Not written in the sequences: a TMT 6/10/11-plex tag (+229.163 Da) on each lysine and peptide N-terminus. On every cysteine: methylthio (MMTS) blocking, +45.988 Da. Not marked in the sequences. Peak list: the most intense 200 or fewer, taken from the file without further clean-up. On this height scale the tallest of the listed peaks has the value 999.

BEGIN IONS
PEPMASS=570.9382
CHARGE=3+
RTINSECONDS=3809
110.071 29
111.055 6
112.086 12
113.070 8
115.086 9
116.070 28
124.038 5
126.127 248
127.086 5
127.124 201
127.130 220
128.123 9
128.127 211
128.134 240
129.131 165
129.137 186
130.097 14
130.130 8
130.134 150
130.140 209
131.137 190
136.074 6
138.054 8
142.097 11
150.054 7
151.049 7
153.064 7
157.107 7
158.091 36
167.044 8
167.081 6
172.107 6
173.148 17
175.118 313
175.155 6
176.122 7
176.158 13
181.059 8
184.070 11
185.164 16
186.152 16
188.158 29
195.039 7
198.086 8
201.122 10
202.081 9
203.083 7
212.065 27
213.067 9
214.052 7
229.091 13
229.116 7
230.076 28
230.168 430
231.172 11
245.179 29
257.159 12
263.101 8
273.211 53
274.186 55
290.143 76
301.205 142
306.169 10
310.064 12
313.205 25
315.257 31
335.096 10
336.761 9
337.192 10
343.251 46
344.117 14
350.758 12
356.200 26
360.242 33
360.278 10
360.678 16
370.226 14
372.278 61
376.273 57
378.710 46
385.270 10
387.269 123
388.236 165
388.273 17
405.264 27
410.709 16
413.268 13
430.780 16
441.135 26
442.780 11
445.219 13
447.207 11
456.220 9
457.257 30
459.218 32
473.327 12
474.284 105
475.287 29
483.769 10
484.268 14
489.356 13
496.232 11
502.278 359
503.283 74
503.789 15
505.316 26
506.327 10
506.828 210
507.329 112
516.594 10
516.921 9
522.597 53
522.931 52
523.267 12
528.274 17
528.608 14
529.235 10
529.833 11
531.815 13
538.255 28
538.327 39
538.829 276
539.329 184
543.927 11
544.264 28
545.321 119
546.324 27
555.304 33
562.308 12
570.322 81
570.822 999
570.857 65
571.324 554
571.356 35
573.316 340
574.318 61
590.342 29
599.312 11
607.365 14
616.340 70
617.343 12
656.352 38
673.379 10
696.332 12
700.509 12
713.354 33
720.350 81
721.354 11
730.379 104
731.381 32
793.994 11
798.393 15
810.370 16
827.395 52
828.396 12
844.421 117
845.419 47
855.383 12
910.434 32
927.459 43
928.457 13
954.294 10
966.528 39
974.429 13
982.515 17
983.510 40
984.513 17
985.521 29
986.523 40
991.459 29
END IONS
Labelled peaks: 175.12 is y1 | 274.19 is y2 | 387.27 is y3 | 616.34 is y5 | 730.38 is y6 | 844.42 is y7 | 991.46 is y8 | 496.23 is y8++ | 301.21 is b1 | 388.24 is b2 | 502.28 is b3 | 573.32 is b4 | 720.35 is b5 | 157.11 is y1-H2O | 158.09 is y1-NH3 | 257.16 is y2-NH3 | 599.31 is y5-NH3 | 713.35 is y6-NH3 | 827.40 is y7-NH3 | 927.46 is y8-CH4SO | 974.43 is y8-NH3 | 370.23 is b2-H2O | 484.27 is b3-H2O | 555.30 is b4-H2O | 656.35 is b5-CH4SO | 273.21 is a1 | 360.24 is a2 | 474.28 is a3 | 545.32 is a4 | 184.07 is internal SN-H2O | 201.12 is internal DL-CO | 202.08 is internal SN | 229.09 is internal NN | 229.12 is internal DL | 230.08 is internal ND | 344.12 is internal NND | 112.09 is immonium R-NH3 | 230.17 is cleaved tag | 126.13 is tag reporter | 127.12 is tag reporter | 127.13 is tag reporter | 128.12 is tag reporter | 128.13 is tag reporter | 128.13 is tag reporter | 129.13 is tag reporter | 129.14 is tag reporter | 130.13 is tag reporter | 130.13 is tag reporter | 130.14 is tag reporter | 131.14 is tag reporter | 176.12 is y1 isotope | 231.17 is cleaved tag isotope | 388.27 is y3 isotope | 475.29 is a3 isotope | 503.28 is b3 isotope | 546.32 is a4 isotope | 574.32 is b4 isotope | 617.34 is y5 isotope | 721.35 is b5 isotope | 731.38 is y6 isotope | 828.40 is y7-NH3 isotope | 845.42 is y7 isotope | 928.46 is y8-CH4SO isotope
Match: ASNAM[Oxidation]M[Oxidation]NNNDLVR
ID confidence: very strong, 99%
Error: -5.9 ppm
Matched intensity: 56%
Bonds covered: 11 of 12
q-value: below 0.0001
Source protein: Tropomodulin-1 (Tmod1, P70567)
Position in protein: 328-340
Taxon: Rattus norvegicus
Measured neutral mass: 1709.793 Da

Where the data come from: Species in the dataset: Mus musculus and Rattus norvegicus. Proteolysis: trypsin. Instrument | Q Exactive HF.